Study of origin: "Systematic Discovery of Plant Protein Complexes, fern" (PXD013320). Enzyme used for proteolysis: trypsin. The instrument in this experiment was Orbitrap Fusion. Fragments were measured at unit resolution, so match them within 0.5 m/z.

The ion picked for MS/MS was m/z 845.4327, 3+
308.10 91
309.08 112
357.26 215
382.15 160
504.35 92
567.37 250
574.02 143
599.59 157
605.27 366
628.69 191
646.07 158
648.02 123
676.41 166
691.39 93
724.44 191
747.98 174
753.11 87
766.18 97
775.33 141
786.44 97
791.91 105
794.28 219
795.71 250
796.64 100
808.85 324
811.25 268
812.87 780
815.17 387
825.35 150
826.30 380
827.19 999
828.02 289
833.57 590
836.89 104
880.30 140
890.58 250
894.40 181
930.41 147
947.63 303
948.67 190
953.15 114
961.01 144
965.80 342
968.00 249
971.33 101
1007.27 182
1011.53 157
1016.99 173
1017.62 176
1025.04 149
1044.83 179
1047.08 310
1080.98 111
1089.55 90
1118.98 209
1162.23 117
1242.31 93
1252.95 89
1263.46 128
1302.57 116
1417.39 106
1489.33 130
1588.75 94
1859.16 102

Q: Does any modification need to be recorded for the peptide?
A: No modification to report.

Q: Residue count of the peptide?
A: 24 residues.

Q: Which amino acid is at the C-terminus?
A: Lysine, K.

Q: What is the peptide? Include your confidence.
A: VDSFFQTSVSGVYAVGDVATFPLK
Confidence in the match: 0.99

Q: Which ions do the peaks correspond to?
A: 357.26 -> y3; 504.35 -> y4; 605.27 -> y5; 676.41 -> y6; 775.33 -> y7; 890.58 -> y8; 947.63 -> y9; 724.44 -> b6; 825.35 -> b7; 1011.53 -> b9; 794.28 -> b15++; 880.30 -> b17++; 1859.16 -> b18; 965.80 -> b19++; 1089.55 -> b21++; 894.40 -> b8-H2O; 1007.27 -> b20-H2O++; 948.67 -> y9 isotope

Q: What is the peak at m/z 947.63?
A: The peak at m/z 947.63 is y9: the last 9 residues (GDVATFPLK), charge 1+.

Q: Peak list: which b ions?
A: b6, b7, b9, b15, b17, b18, b19 and b21.

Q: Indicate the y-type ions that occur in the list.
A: y3, y4, y5, y6, y7, y8 and y9.